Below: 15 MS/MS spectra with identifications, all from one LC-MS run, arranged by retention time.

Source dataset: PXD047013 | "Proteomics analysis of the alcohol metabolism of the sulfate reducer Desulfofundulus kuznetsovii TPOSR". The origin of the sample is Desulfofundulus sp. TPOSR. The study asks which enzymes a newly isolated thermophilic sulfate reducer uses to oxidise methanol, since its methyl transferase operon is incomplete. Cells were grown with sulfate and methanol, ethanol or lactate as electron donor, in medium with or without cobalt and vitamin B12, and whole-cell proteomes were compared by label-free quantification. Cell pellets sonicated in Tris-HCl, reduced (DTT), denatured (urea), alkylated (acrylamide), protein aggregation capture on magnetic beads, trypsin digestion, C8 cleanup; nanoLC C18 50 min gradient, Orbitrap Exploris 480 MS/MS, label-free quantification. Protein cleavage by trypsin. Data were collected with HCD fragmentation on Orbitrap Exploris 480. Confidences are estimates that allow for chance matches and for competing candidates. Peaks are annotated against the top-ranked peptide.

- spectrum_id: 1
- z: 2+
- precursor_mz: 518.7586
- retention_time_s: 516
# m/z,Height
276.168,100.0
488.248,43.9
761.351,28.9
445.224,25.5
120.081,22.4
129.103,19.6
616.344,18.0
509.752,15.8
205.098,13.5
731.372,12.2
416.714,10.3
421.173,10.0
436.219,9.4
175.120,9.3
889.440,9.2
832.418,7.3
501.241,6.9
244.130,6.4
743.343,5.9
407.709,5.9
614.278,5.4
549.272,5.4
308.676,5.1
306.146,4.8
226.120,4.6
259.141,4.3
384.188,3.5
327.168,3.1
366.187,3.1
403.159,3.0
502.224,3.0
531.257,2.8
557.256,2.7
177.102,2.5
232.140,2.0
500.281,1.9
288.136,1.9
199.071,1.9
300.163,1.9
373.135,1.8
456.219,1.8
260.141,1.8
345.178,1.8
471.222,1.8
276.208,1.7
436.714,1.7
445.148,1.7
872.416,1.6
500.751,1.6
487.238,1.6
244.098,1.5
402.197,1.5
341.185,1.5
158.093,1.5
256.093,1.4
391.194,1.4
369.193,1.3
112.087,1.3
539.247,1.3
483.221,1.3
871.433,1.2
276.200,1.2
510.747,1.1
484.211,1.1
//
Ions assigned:
175.120  y1 +R
276.168  y2 +T
391.194  y3 +D
488.248  y4 +P
616.344  y5 +K
308.676  y5^2
731.372  y6 +D
366.187  y6^2
832.418  y7 +T
416.714  y7^2
889.440  y8 +G
445.224  y8^2
205.098  b2 +FG
306.146  b3 +T
421.173  b4 +D
549.272  b5 +K
761.351  b7 +PD
158.093  y1-NH3
259.141  y2-NH3
471.222  y4-NH3
300.163  y5-NH3^2
407.709  y7-H2O^2
871.433  y8-H2O
872.416  y8-NH3
436.219  y8-H2O^2
436.714  y8-NH3^2
288.136  b3-H2O
403.159  b4-H2O
531.257  b5-H2O
743.343  b7-H2O
177.102  a2
509.752  precursor-H2O^2
244.130  internal DK
327.168  internal TDK-H2O
341.185  internal DKP
345.178  internal TDK
402.197  internal GTDK
112.087  R-NH3 immonium
120.081  F immonium
Best match: FGTDKPDTR [0.99]
Share of listed intensity explained: 85%; Protein: Aspartate--tRNA(Asp/Asn) ligase (aspS, A0A1M6IE55)

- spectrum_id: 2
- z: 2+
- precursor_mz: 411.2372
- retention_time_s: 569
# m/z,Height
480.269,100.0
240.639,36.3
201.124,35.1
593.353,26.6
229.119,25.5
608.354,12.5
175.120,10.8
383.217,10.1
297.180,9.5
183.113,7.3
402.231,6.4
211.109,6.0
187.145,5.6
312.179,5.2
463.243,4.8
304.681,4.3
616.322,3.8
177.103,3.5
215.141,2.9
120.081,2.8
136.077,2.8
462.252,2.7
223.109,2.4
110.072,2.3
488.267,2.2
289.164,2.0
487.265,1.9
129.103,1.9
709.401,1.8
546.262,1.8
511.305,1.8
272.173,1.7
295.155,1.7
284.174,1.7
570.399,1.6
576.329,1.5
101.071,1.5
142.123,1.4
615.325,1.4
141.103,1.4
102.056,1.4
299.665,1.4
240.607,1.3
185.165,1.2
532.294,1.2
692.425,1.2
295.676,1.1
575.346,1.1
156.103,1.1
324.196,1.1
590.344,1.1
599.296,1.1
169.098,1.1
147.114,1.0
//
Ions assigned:
175.120  y1 +R
312.179  y2 +H
383.217  y3 +A
480.269  y4 +P
240.639  y4^2
593.353  y5 +L
297.180  y5^2
692.425  y6 +V
229.119  b2 +EV
295.155  y2-NH3
463.243  y4-NH3
576.329  y5-NH3
211.109  b2-H2O
324.196  b3-H2O
102.056  a1
201.124  a2
402.231  precursor-H2O^2
141.103  internal PA-CO
169.098  internal PA
110.072  H immonium
Best match: EVLPAHR [0.99]
Share of listed intensity explained: 77%; Protein: 2-oxoglutarate ferredoxin oxidoreductase subunit gamma (SAMN02745219_02232, A0A1M6I7J1)

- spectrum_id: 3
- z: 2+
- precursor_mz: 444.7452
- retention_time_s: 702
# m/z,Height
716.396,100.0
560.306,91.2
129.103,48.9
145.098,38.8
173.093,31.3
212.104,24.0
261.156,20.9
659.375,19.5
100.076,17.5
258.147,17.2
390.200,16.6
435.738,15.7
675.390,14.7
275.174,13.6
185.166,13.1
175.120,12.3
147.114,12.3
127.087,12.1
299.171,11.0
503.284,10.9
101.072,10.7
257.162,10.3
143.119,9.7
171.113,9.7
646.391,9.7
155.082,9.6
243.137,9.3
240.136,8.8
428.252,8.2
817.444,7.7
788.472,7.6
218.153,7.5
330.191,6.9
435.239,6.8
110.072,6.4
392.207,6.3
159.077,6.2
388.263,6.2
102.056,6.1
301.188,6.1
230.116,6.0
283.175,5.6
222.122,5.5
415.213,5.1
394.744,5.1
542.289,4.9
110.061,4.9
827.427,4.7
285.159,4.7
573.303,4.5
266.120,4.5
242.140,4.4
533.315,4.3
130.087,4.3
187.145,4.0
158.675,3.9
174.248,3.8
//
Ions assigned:
147.114  y1 +K
261.156  y3 +GG
390.200  y4 +E
503.284  y5 +L
560.306  y6 +G
659.375  y7 +V
330.191  y7^2
716.396  y8 +G
817.444  y9 +T
173.093  b2 +AT
230.116  b3 +G
129.103  y1-H2O
130.087  y1-NH3
155.082  b2-H2O
212.104  b3-H2O
145.098  a2
435.738  precursor-H2O^2
143.119  internal GL-CO
159.077  internal TG
171.113  internal GL
240.136  internal TGV-H2O
243.137  internal LE
258.147  internal TGV
102.056  E immonium
Best match: ATGVGLEGGK [0.99]
Share of listed intensity explained: 68%; Protein: TldD protein (SAMN02745219_01738, A0A1M6GHM3)

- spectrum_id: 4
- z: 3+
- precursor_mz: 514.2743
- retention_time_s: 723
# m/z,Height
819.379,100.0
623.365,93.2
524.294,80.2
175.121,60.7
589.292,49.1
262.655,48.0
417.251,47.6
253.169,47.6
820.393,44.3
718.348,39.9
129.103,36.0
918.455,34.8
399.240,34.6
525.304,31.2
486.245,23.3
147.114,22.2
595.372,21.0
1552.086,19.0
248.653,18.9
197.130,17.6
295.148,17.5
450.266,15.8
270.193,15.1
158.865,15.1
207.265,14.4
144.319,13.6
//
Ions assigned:
175.121  y1 +R
589.292  y4 +YHN
295.148  y4^2
718.348  y5 +E
819.379  y6 +T
918.455  y7 +V
524.294  b5
262.655  b5^2
623.365  b6 +V
595.372  a6
Best match: ARAPQVVTEYHNR [0.90]
Share of listed intensity explained: 57%; Protein: TIGR00255 family protein (SAMN02745219_00478, A0A1M6BQM2)

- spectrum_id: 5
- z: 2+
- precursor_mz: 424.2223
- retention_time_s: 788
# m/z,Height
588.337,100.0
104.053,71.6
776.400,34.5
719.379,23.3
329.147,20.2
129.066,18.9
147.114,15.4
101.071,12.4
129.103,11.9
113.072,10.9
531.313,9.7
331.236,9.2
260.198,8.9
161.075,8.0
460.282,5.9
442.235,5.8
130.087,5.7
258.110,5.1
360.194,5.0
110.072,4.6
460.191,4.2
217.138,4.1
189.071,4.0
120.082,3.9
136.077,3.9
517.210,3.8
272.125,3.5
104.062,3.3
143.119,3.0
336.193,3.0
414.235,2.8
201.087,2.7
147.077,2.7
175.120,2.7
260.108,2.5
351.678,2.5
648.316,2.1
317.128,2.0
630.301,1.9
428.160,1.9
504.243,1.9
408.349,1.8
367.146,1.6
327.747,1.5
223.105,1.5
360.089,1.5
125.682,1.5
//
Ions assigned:
147.114  y1 +K
260.198  y2 +I
331.236  y3 +A
460.282  y4 +E
531.313  y5 +A
588.337  y6 +G
719.379  y7 +M
360.194  y7^2
776.400  y8 +G
129.066  b2 +AG
260.108  b3 +M
317.128  b4 +G
517.210  b6 +AE
129.103  y1-H2O
130.087  y1-NH3
351.678  y7-NH3^2
101.071  a2
161.075  internal GM-CO
189.071  internal GM
201.087  internal AE
258.110  internal GAE
272.125  internal AEA
329.147  internal GAEA
104.053  M immonium
Best match: AGMGAEAIK [0.99]
Share of listed intensity explained: 84%; Protein: DNA-directed RNA polymerase subunit beta' (rpoC, A0A1M6LZ86)

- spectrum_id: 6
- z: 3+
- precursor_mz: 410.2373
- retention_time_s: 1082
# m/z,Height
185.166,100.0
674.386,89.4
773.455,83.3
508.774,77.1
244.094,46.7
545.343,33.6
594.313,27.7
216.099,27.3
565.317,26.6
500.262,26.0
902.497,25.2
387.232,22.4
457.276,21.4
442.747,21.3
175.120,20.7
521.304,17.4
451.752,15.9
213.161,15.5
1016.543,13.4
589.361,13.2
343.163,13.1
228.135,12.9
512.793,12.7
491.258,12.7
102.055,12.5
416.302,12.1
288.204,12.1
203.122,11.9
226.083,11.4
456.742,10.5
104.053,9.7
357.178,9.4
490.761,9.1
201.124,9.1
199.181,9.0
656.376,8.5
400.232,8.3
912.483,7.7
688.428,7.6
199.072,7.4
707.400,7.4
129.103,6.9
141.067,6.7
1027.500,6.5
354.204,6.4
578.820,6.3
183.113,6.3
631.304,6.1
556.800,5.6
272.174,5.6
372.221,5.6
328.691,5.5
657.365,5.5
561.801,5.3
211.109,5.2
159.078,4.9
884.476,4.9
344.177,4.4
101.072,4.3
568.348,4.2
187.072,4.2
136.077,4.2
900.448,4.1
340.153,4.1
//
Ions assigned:
175.120  y1 +R
288.204  y2 +L
416.302  y3 +K
545.343  y4 +E
674.386  y5 +E
773.455  y6 +V
387.232  y6^2
902.497  y7 +E
451.752  y7^2
1016.543  y8 +N
508.774  y8^2
565.317  y9^2 +I
213.161  b2 +VI
656.376  y5-H2O
657.365  y5-NH3
328.691  y5-H2O^2
442.747  y7-H2O^2
500.262  y8-NH3^2
556.800  y9-NH3^2
185.166  a2
216.099  internal NE-CO
226.083  internal NE-H2O
228.135  internal IN
244.094  internal NE
343.163  internal NEV
357.178  internal INE
102.055  E immonium
Best match: VINEVEEKLR [0.99]
Share of listed intensity explained: 71%; Protein: Fur family transcriptional regulator, ferric uptake regulator (SAMN02745219_00622, A0A1M6CBN9)

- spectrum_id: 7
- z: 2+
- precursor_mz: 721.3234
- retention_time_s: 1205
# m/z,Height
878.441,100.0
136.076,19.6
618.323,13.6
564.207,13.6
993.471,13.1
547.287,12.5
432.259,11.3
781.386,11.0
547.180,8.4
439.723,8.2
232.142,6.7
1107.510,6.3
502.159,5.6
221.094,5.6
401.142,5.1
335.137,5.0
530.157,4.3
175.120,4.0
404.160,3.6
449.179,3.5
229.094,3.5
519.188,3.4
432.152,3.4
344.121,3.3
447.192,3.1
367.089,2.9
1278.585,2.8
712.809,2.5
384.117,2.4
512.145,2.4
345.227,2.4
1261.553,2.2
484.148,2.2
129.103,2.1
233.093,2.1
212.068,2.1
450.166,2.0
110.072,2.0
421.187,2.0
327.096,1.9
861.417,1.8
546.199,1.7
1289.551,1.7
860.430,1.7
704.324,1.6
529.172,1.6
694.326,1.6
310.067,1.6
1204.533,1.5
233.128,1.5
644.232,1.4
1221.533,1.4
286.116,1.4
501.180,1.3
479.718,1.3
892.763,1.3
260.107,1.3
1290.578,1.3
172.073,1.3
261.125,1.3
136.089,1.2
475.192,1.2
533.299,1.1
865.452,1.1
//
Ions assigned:
175.120  y1 +R
232.142  y2 +G
345.227  y3 +I
432.259  y4 +S
547.287  y5 +D
618.323  y6 +A
781.386  y7 +Y
878.441  y8 +P
439.723  y8^2
993.471  y9 +D
1107.510  y10 +N
1278.585  y12 +GN
221.094  b2 +YG
335.137  b3 +N
449.179  b4 +N
564.207  b5 +D
860.430  y8-H2O
861.417  y8-NH3
1204.533  y11-NH3
1261.553  y12-NH3
432.152  b4-NH3
546.199  b5-H2O
547.180  b5-NH3
644.232  b6-NH3
421.187  a4
712.809  precursor-NH3^2
172.073  internal GN
229.094  internal NN
233.128  internal PY-CO
261.125  internal PY
286.116  internal GNN
344.121  internal NND
401.142  internal GNND
447.192  internal DPYA
136.076  Y immonium
Best match: YGNNDPYADSIGR [0.99]
Share of listed intensity explained: 83%; Protein: Glycyl radical protein (GFC01_15735, A0A6N7IUB7)

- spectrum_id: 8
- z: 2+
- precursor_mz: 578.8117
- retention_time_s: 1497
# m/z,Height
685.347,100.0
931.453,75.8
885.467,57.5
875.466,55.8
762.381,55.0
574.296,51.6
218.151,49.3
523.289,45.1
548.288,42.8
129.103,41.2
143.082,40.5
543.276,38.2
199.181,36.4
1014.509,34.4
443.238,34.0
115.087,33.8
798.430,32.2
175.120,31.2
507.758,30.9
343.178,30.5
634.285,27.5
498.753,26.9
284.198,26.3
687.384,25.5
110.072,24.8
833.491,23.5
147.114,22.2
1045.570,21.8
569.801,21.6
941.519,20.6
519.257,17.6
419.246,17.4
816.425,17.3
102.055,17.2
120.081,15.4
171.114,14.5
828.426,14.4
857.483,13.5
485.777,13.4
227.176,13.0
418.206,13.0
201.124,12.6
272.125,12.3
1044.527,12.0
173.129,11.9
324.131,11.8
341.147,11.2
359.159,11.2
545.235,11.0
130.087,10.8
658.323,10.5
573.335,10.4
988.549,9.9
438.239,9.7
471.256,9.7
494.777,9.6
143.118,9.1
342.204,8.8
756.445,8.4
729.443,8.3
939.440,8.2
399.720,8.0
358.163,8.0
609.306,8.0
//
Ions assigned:
175.120  y1 +R
573.335  y5
833.491  y7 +FL
485.777  y8^2 +H
324.131  b3 +EGH
102.055  a1
569.801  precursor-H2O^2
110.072  H immonium
120.081  F immonium
Best match: EGHFLLEGVR [0.90]
Share of listed intensity explained: 11%; Protein: RNA methyltransferase, TrmH family (SAMN02745219_01384, A0A1M6F6S4)

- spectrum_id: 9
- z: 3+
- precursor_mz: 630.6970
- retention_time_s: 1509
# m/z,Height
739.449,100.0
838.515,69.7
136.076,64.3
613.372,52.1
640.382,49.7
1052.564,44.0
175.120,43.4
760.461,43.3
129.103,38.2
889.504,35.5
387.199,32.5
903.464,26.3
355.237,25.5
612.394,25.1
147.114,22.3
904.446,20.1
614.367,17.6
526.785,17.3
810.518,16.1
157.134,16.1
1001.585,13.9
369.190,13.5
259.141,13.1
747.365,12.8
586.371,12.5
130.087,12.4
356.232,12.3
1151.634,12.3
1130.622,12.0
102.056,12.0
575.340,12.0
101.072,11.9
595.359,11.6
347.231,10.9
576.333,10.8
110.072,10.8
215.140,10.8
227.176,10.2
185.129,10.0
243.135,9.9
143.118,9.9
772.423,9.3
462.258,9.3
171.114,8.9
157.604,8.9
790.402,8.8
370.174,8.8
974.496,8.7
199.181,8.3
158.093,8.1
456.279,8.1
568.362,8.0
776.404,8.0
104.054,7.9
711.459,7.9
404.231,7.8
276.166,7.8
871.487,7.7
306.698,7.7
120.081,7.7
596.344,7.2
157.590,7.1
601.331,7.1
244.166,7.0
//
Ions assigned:
147.114  y1 +K
347.231  y3 +SL
462.258  y4 +D
575.340  y5 +L
760.461  y7 +GK
889.504  y8 +E
1052.564  y9 +Y
526.785  y9^2
1151.634  y10 +V
640.382  b6
739.449  b7 +V
838.515  b8 +V
1001.585  b9 +Y
1130.622  b10 +E
772.423  b14^2
129.103  y1-H2O
130.087  y1-NH3
871.487  y8-H2O
711.459  a7
810.518  a8
355.237  internal GVVV
102.056  E immonium
136.076  Y immonium
Best match: VIRDGVVVYEGKLDSLK [0.99]
Share of listed intensity explained: 54%; Protein: Translation initiation factor IF-2 (infB, A0A1M6B4N7)

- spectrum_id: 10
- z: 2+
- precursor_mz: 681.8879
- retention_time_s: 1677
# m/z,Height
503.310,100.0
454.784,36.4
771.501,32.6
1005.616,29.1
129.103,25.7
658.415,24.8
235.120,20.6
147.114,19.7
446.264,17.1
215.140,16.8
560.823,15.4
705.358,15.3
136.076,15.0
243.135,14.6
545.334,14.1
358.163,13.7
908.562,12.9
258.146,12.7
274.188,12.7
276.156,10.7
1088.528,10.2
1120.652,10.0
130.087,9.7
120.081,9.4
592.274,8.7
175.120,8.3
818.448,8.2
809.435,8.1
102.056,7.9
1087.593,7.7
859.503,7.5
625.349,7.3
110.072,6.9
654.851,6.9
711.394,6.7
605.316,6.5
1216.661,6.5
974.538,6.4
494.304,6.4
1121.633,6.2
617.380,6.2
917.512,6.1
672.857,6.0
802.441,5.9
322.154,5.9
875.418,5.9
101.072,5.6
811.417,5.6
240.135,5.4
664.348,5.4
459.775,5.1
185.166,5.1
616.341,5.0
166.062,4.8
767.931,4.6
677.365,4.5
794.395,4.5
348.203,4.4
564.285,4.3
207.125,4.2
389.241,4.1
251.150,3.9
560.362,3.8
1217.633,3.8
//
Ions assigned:
147.114  y1 +K
276.156  y2 +E
389.241  y3 +L
446.264  y4 +G
545.334  y5 +V
658.415  y6 +L
771.501  y7 +L
908.562  y8 +H
454.784  y8^2
1005.616  y9 +P
503.310  y9^2
1120.652  y10 +D
560.823  y10^2
625.349  y11^2 +E
243.135  b2 +LE
358.163  b3 +D
592.274  b5 +PH
705.358  b6 +L
818.448  b7 +L
917.512  b8 +V
974.538  b9 +G
1216.661  b11 +LE
129.103  y1-H2O
130.087  y1-NH3
258.146  y2-H2O
494.304  y9-H2O^2
616.341  y11-H2O^2
215.140  a2
677.365  a6
207.125  internal PH-CO
235.120  internal PH
251.150  internal HL
348.203  internal PHL
560.362  internal PHLLV
617.380  internal PHLLVG
102.056  E immonium
110.072  H immonium
Best match: LEDPHLLVGLEK [0.99]
Share of listed intensity explained: 75%; Protein: Selenide, water dikinase (selD, A0A1M6A934)

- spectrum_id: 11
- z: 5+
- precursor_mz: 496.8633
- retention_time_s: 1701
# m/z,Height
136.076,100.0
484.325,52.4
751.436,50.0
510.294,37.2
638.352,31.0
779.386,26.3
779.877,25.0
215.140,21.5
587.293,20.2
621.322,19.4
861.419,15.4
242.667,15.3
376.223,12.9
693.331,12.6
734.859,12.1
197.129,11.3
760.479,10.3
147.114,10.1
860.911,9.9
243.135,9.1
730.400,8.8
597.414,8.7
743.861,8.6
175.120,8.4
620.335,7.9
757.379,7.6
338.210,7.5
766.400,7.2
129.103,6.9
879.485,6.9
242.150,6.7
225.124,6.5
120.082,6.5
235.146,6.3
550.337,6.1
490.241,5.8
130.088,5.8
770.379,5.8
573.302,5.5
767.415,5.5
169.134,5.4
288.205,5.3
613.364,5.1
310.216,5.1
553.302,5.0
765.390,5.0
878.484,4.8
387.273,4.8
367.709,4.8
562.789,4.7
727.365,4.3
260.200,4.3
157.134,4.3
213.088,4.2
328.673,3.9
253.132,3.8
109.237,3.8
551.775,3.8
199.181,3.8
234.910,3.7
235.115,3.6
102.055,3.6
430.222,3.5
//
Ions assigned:
175.120  y1 +R
288.205  y2 +I
387.273  y3 +V
484.325  y4 +P
242.667  y4^2
597.414  y5 +L
760.479  y6 +Y
757.379  b6
253.132  b6^3
587.293  b10^2
693.331  b12^2 +PD
743.861  b13^2 +T
779.386  b14^2 +A
860.911  b15^2 +Y
727.365  y12-NH3^2
734.859  b13-H2O^2
770.379  b14-H2O^2
169.134  internal PV-CO
197.129  internal PV
213.088  internal PD
310.216  internal LPV
136.076  Y immonium
861.419  b15^2 M+1
Best match: RYGKDHPVGYPDTAYYLPVIR [0.99]
Share of listed intensity explained: 48%; Protein: CO-methylating acetyl-CoA synthase (SAMN02745219_00980, A0A1M6DN89)

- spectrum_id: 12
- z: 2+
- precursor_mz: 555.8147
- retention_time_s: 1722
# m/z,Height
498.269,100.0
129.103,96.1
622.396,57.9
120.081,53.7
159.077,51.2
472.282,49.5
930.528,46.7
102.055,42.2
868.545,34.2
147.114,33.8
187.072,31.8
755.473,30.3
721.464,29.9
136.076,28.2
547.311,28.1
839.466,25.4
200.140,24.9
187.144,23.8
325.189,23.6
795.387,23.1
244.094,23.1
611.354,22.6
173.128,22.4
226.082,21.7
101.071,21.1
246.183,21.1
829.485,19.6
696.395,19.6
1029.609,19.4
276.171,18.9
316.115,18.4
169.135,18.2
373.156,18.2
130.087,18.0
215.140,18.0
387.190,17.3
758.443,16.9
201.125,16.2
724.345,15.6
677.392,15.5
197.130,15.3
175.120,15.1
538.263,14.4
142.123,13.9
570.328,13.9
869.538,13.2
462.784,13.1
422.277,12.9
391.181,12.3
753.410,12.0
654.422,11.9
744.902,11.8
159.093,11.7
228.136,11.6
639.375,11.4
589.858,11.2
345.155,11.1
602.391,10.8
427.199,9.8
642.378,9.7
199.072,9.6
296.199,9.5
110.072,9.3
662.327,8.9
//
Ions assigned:
175.120  y1 +R
498.269  y4 +PPE
611.354  y5 +I
839.466  y7 +DL
159.077  b2 +TG
387.190  b4 +LD
102.055  E immonium
Best match: TGLDLIPPER [0.99]
Share of listed intensity explained: 18%; Protein: 3'-5' exonuclease DinG (dinG, A0A1M6DII0)

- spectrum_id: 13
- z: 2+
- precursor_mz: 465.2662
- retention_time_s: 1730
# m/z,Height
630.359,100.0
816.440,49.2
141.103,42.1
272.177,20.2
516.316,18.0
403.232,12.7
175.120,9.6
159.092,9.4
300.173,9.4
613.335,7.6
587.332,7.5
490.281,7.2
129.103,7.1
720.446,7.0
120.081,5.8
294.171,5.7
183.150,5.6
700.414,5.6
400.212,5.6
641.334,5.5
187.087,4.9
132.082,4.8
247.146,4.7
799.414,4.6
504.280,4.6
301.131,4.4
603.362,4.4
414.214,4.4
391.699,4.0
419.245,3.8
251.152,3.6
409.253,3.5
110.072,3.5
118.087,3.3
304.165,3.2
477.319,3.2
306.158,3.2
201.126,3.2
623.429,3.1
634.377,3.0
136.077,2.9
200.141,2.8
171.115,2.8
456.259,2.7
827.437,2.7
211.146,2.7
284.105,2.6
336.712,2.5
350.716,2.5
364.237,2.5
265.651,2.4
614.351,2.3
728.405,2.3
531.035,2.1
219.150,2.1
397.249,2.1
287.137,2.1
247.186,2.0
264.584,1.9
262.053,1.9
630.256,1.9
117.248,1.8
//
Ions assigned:
175.120  y1 +R
304.165  y2 +E
403.232  y3 +V
516.316  y4 +L
630.359  y5 +N
816.440  y6 +W
300.173  b2 +IW
414.214  b3 +N
287.137  y2-NH3
613.335  y5-NH3
799.414  y6-NH3
400.212  y6-NH3^2
272.177  a2
456.259  precursor-H2O^2
301.131  internal WN
159.092  W immonium
Best match: IWNLVER [0.99]
Share of listed intensity explained: 56%; Protein: DNA-protecting protein DprA (dprA, A0A6N7IMR6)

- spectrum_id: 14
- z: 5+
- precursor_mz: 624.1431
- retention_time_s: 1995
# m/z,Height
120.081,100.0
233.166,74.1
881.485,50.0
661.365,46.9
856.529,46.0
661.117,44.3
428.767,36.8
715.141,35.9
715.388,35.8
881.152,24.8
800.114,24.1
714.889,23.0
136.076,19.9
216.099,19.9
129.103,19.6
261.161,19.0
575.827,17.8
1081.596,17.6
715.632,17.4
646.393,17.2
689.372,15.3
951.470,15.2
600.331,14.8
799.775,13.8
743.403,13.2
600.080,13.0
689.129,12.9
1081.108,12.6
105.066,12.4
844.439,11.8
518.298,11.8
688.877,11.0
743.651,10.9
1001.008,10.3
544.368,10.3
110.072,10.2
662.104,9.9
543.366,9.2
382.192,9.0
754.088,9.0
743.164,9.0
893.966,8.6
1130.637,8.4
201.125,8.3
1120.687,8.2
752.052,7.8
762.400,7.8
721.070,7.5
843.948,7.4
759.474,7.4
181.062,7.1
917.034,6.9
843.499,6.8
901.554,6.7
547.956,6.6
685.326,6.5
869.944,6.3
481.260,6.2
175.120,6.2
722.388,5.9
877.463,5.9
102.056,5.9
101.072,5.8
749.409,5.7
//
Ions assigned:
175.120  y1 +R
518.298  y4 +ETI
646.393  y5 +K
759.474  y6 +L
856.529  y7 +P
428.767  y7^2
843.499  y15^2
917.034  y16^2 +F
1081.108  y19^2 +AEQ
721.070  y19^3
1130.637  y20^2 +V
754.088  y20^3
799.775  y21^3 +H
881.152  y23^3 +PF
261.161  b2 +FL
233.166  a2
201.125  internal LS
216.099  internal SQ
382.192  internal PFH
481.260  internal PFHV
101.072  Q immonium
102.056  E immonium
110.072  H immonium
120.081  F immonium
136.076  Y immonium
800.114  y21^3 M+1
881.485  y23^3 M+1
Best match: FLSQPFHVAEQFTGRPGVYVPLKETIR [0.90]
Share of listed intensity explained: 52%; Protein: ATP synthase subunit beta (atpD, A0A1M6HP77)

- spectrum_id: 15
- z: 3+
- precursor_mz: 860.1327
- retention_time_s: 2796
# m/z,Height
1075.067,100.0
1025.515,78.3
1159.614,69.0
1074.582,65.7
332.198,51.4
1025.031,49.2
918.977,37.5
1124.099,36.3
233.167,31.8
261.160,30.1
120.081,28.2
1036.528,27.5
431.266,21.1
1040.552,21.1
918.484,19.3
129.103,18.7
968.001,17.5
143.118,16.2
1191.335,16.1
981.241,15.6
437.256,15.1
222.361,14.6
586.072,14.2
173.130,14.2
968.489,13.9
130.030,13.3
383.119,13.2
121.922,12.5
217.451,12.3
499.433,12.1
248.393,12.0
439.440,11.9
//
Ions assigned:
437.256  y3 +YVR
1036.528  y8
918.484  y16^2
968.001  y17^2 +V
1025.031  y18^2 +N
1124.099  y20^2 +VV
1159.614  y21^2 +A
261.160  b2 +IF
332.198  b3 +A
431.266  b4 +V
233.167  a2
120.081  F immonium
Best match: IFAVVNVGRPMTGTVEEIVEYVR [0.90]
Share of listed intensity explained: 44%; Protein: ATP synthase (SAMN02745219_02099, A0A1M6HU19)